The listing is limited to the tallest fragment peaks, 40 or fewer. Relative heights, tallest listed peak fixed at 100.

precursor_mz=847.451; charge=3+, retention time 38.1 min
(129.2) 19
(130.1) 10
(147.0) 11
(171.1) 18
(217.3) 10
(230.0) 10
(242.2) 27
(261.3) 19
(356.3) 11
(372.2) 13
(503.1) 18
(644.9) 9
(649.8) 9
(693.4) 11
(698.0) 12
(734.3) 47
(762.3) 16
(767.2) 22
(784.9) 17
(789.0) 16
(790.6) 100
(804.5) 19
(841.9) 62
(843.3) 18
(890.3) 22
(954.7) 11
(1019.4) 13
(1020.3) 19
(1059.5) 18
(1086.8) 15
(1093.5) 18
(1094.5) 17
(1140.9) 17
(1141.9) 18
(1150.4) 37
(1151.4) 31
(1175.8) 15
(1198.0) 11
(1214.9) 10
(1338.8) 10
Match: LQLESEREQNVKNQDLILENK
How sure: probable
PTMs: none
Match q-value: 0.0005
Taxon: Mus musculus
Neutral mass: 2539.331 Da
Order not shown by the fragments: L1-Q2, E4-R7, E8-K12, Q14-I17, L18-E19
Fragment matches: 129.2 [y1-H2O+], 147.0 [y1+], 242.2 [b2+], 261.3 [y2+], 372.2 [y3-H2O+], 503.1 [y4+], 767.2 [y19+++], 784.9 [b13++], 841.9 [parent-H2O+++], 843.3 [y14++], 1086.8 [y9+], 1093.5 [y18++], 1140.9 [b19++], 1150.4 [y19++], 1198.0 [b20++]

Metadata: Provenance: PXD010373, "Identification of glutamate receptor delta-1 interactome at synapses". Sample organism: Mus musculus. The study maps proteins that bind the glutamate receptor delta-1 (GluD1) at developing synapses, to explain how it organises inhibitory synapses. GluD1 was immunoprecipitated from synaptic membrane fractions of postnatal day 15 mouse brains in three independent replicates, each compared with a control pull-down using total rabbit IgG. Experimental condition: strain: Swiss; material: brain synaptic membrane fraction; time: postnatal day 15; extract: immunoprecipitation, on-bead tryptic digest. Digest: trypsin. How were the spectra acquired? On Orbitrap Fusion Lumos, using HCD. MS2 resolution: low (0.5 m/z tolerance).